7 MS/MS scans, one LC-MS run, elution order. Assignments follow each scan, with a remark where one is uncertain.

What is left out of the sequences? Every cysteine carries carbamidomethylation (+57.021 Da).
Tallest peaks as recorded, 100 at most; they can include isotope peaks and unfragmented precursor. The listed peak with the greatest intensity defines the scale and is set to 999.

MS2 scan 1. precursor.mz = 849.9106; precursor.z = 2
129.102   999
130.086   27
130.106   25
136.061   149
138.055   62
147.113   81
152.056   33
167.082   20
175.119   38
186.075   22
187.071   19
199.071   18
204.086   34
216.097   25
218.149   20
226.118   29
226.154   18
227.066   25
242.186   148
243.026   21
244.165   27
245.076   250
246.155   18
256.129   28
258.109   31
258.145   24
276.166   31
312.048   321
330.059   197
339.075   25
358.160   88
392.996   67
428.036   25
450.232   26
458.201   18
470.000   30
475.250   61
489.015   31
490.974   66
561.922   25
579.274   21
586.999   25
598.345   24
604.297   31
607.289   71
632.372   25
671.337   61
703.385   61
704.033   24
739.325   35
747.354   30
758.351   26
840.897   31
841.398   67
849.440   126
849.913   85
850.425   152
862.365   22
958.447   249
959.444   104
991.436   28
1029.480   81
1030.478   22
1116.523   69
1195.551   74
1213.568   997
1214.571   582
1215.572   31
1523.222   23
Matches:
* EDLKPSAPQ[Deamidated]QEGEAAK (uncertain, 50%)
* EDLKPSAPQQ[Deamidated]EGEAAK (uncertain, 45%)
The peaks do not settle the modification site.
Peak annotations for the first candidate: 129.102 = y1-H2O; 130.086 = y1-NH3; 130.106 = y1-H2O 13C; 147.113 = y1; 187.071 = int. EG; 218.149 = y2; 226.154 = int. KP; 227.066 = b2-H2O; 242.186 = int. LK; 245.076 = b2; 256.129 = int. PSA; 258.109 = int. Q[Deamidated]Q; 358.160 = b3; 475.250 = y5; 604.297 = y6; 607.289 = y12++; 671.337 = y13++; 840.897 = precursor-H2O++; 841.398 = precursor-NH3++; 849.913 = precursor++; 958.447 = y9; 959.444 = y9 13C; 1029.480 = y10; 1030.478 = y10 13C; 1116.523 = y11; 1195.551 = y12-H2O; 1213.568 = y12; 1214.571 = y12 13C; 1215.572 = y12 13C2

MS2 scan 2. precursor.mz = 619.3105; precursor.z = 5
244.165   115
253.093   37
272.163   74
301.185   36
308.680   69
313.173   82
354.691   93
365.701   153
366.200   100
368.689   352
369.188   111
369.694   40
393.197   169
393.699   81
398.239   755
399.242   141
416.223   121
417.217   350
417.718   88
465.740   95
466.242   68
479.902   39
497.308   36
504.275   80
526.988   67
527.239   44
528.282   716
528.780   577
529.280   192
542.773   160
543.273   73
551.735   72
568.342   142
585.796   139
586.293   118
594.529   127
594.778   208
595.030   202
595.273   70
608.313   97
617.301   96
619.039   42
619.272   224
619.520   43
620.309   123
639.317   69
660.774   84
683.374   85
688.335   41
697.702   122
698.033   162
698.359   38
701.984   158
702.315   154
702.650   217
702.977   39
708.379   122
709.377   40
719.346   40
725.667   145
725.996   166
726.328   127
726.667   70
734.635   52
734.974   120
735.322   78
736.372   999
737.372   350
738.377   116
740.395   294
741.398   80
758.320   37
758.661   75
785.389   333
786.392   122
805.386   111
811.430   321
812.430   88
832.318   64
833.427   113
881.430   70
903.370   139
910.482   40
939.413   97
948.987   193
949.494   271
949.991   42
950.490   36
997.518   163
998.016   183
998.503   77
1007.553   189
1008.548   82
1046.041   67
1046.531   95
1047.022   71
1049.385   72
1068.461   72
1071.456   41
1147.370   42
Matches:
* APPGRPEAQPPPLS[Phospho]SEHKEPVAGDAVPGPK (uncertain, 55%)
* APPGRPEAQPPPLSS[Phospho]EHKEPVAGDAVPGPK (uncertain, 45%)
The peaks do not settle the modification site.
Peak annotations for the first candidate: 244.165 = y2; 301.185 = y3; 398.239 = y4; 399.242 = y4 13C; 497.308 = y5; 504.275 = y11++; 568.342 = y6; 608.313 = int. PGRPEA; 683.374 = y7; 688.335 = b7-NH3; 740.395 = y8; 741.398 = y8 13C; 811.430 = y9; 812.430 = y9 13C; 910.482 = y10; 948.987 = y19-H3PO4++; 949.494 = y19-H3PO4++ 13C; 949.991 = y19-H3PO4++ 13C2; 950.490 = y19-H3PO4++ 13C3; 997.518 = y20-H3PO4++; 998.016 = y20-H3PO4++ 13C; 1007.553 = y11; 1008.548 = y11 13C; 1046.041 = y21-H3PO4++

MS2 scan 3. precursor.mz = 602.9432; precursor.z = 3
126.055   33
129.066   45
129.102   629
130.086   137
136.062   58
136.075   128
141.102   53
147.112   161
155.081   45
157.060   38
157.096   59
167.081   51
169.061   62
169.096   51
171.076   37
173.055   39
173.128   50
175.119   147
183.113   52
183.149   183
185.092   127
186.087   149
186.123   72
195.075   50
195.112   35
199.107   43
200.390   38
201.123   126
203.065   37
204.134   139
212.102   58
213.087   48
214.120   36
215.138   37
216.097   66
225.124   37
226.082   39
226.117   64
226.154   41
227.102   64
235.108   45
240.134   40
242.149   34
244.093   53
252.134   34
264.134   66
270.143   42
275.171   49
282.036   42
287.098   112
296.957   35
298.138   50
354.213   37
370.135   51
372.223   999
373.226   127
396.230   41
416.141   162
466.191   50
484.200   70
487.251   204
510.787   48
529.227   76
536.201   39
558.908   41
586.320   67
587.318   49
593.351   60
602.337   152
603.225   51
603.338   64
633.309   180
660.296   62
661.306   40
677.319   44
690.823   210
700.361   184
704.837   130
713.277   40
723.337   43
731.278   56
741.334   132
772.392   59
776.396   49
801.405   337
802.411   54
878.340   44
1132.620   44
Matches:
* N[Deamidated]GNELSDFQTNVDPAGK (secure, 98%)
Bonds covered: 14 of 16; Order taken from the database: N1-G2, S6-D7
Peak annotations: 129.102 = y1-H2O; 130.086 = y1-NH3; 147.112 = y1; 173.055 = b2; 186.123 = y2-H2O; 204.134 = y2; 226.117 = int. PAG; 275.171 = y3; 287.098 = b3; 354.213 = y4-H2O; 372.223 = y4; 373.226 = y4 13C; 416.141 = b4; 487.251 = y5; 529.227 = b5; 586.320 = y6; 587.318 = y6 13C; 700.361 = y7; 713.277 = b7-H2O; 731.278 = b7; 801.405 = y8; 802.411 = y8 13C; 878.340 = b8

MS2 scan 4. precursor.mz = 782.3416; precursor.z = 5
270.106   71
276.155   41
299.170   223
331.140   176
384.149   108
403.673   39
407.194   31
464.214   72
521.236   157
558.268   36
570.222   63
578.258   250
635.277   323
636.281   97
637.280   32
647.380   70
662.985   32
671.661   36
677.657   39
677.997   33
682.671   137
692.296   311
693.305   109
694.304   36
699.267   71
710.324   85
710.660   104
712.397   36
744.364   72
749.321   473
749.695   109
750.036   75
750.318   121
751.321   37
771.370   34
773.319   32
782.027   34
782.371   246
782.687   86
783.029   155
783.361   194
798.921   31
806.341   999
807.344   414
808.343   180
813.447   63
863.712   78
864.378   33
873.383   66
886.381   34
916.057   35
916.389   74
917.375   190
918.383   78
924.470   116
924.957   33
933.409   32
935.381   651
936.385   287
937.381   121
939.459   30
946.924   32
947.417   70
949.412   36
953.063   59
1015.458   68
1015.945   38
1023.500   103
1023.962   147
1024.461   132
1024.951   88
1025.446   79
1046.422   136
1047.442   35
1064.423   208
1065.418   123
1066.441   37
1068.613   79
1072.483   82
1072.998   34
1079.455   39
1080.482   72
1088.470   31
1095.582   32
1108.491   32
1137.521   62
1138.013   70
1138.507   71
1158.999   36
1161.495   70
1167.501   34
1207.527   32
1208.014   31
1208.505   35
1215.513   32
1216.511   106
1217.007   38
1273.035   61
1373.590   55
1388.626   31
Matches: no confident match

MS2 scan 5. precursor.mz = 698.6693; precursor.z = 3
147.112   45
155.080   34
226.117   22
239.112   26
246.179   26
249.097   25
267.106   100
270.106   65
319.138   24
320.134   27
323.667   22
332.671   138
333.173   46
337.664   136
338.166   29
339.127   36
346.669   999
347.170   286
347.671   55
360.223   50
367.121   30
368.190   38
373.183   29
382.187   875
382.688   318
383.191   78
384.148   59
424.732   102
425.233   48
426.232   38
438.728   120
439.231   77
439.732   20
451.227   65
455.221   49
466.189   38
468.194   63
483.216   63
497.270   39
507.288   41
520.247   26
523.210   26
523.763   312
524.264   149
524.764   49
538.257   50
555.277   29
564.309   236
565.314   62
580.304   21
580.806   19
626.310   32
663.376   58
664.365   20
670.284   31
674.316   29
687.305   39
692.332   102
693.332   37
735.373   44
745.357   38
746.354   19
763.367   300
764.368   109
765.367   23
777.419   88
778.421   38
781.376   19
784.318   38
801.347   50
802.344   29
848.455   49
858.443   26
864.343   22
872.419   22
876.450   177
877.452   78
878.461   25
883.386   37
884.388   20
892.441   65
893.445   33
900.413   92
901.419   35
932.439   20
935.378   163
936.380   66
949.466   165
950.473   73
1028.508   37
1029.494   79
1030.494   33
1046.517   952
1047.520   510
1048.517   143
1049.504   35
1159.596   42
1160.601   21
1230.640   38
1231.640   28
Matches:
* QGTGSLSESSIPSVSDTSTPR via the M+1 peak (uncertain, 55%)
* Q[Deamidated]GTGSLSESSIPSVSDTSTPR (outside chance, 5%)
The 1 Da shift has two readings: isotope or deamidation.
Peak annotations for the first candidate: 270.106 = b3-NH3; 373.183 = y7-H2O++; 382.187 = y7++; 382.688 = y7++ 13C; 383.191 = y7++ 13C2; 523.763 = y10++; 524.264 = y10++ 13C; 524.764 = y10++ 13C2; 580.304 = y11++; 580.806 = y11++ 13C; 692.332 = precursor-H2O+++; 745.357 = y7-H2O; 746.354 = y7-H2O 13C; 763.367 = y7; 764.368 = y7 13C; 765.367 = y7 13C2; 932.439 = y9-NH3; 949.466 = y9; 950.473 = y9 13C; 1028.508 = y10-H2O; 1029.494 = b11-H2O; 1030.494 = b11-H2O 13C; 1046.517 = y10; 1047.520 = y10 13C; 1048.517 = y10 13C2; 1159.596 = y11; 1160.601 = y11 13C

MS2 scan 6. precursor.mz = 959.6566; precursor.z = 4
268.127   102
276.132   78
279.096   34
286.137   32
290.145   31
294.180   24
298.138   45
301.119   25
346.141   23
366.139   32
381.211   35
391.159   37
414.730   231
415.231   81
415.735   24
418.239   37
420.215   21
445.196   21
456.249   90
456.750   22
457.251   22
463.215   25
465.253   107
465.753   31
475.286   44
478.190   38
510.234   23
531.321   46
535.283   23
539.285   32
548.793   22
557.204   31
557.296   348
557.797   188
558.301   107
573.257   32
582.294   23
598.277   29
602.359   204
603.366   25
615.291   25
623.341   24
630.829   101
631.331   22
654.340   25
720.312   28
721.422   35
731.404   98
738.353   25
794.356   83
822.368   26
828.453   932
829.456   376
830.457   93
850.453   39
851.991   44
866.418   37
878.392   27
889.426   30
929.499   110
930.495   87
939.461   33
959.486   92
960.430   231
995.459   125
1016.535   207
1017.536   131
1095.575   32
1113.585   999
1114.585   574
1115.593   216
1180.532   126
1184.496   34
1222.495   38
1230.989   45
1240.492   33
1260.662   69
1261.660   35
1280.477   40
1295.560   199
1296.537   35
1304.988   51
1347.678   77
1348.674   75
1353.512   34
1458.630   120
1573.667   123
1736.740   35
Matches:
* GFADSLEQTN[Deamidated]HEKDSESSNDDT[Phospho]SFPSTPEAIKDR (uncertain, 40%)
* GFADSLEQTNHEKDSESSNDDT[Phospho]SFPSTPEAIKDR via the M+1 peak (outside chance, 10%)
* GFADSLEQ[Deamidated]TNHEKDSESSNDDT[Phospho]SFPSTPEAIKDR (outside chance, 10%)
* GFADSLEQTNHEKDSES[Phospho]SNDDTSFPSTPEAIKDR via the M+1 peak (outside chance, 5%)
Peak annotations for the first candidate: 268.127 = int. PST-H2O; 276.132 = b3; 286.137 = int. PST; 290.145 = y2; 298.138 = int. PEA; 391.159 = b4; 414.730 = y7++; 415.231 = y7++ 13C; 415.735 = y7++ 13C2; 418.239 = y3; 456.249 = y8-H2O++; 456.750 = y8-H2O++ 13C; 457.251 = y8-H2O++ 13C2; 465.253 = y8++; 465.753 = y8++ 13C; 478.190 = b5; 510.234 = y13+++; 531.321 = y4; 557.296 = y10++; 557.797 = y10++ 13C; 558.301 = y10++ 13C2; 573.257 = b6-H2O; 602.359 = y5; 603.366 = y5 13C; 630.829 = y11++; 631.331 = y11++ 13C; 654.340 = int. PEAIKD; 720.312 = b7; 731.404 = y6; 822.368 = y14++; 828.453 = y7; 829.456 = y7 13C; 830.457 = y7 13C2; 929.499 = y8; 930.495 = y8 13C; 1016.535 = y9; 1017.536 = y9 13C; 1095.575 = y10-H2O; 1113.585 = y10; 1114.585 = y10 13C; 1115.593 = y10 13C2; 1260.662 = y11; 1261.660 = y11 13C; 1347.678 = y12; 1348.674 = y12 13C; 1458.630 = b13; 1573.667 = b14

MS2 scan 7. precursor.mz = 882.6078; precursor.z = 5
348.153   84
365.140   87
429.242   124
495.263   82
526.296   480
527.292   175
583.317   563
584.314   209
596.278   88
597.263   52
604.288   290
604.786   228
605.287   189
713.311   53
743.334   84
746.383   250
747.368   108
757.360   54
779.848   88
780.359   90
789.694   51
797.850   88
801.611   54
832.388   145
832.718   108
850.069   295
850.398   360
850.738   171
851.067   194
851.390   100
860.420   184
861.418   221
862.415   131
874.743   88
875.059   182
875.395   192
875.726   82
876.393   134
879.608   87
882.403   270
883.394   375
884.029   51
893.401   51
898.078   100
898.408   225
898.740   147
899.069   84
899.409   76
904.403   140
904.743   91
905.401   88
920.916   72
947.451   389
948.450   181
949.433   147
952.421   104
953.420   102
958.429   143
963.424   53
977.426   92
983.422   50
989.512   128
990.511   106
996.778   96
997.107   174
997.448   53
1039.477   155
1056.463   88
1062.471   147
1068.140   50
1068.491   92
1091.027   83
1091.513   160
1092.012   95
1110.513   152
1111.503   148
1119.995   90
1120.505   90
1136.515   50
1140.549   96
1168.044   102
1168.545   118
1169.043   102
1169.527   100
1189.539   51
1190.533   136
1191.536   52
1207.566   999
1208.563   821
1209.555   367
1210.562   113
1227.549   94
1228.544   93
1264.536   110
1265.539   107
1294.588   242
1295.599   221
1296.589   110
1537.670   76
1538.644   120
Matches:
* KQPHGGQQKPSYGSGYQ[Deamidated]SHQGQQQSYNQSPYSNYGPPQGK (uncertain, 45%)
* KQPHGGQQKPSYGSGYQSHQGQQQSYNQSPYSNYGPPQGK via the M+1 peak (outside chance, 5%)
* KQPHGGQQKPSYGSGYQSHQGQQQSYN[Deamidated]QSPYSNYGPPQGK (outside chance, 5%)
Peak annotations for the first candidate: 348.153 = int. PSY; 365.140 = int. SYN; 429.242 = y4; 495.263 = b9++; 526.296 = y5; 583.317 = y6; 604.288 = y11++; 604.786 = y11++ 13C; 605.287 = y11++ 13C2; 746.383 = y7; 789.694 = b22+++; 832.388 = b23+++; 832.718 = b23+++ 13C; 860.420 = y8; 861.418 = b8; 862.415 = b8 13C; 875.059 = b24+++; 875.395 = b24+++ 13C; 875.726 = b24+++ 13C2; 947.451 = y9; 948.450 = y9 13C; 949.433 = y17-NH3++; 958.429 = b26+++; 989.512 = b9; 990.511 = b9 13C; 1068.140 = b29+++; 1091.513 = b20++; 1092.012 = b20++ 13C; 1110.513 = y10; 1119.995 = b21++; 1120.505 = b21++ 13C; 1169.527 = y21-H2O++; 1189.539 = y11-H2O; 1190.533 = y11-NH3; 1191.536 = y11-NH3 13C; 1207.566 = y11; 1208.563 = y11 13C; 1294.588 = y12; 1295.599 = y12 13C

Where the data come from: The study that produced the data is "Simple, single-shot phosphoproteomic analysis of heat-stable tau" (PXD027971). Organisms in this study: Macaca mulatta and Rattus norvegicus. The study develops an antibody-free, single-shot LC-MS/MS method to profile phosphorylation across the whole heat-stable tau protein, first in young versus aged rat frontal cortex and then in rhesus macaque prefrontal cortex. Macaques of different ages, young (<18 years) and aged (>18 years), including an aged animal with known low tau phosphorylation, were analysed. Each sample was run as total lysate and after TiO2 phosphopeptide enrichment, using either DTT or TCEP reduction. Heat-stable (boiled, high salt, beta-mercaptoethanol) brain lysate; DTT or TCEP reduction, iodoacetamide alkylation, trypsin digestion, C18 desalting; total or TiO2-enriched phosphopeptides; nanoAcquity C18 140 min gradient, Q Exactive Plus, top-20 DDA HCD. Sample details: material: dorsolateral prefrontal cortex; time: 19.5 years of age; age group: aged, low tau phosphorylation; extract: heat-stable fraction, TiO2 phosphopeptide enrichment. Peptides were generated by digestion with trypsin.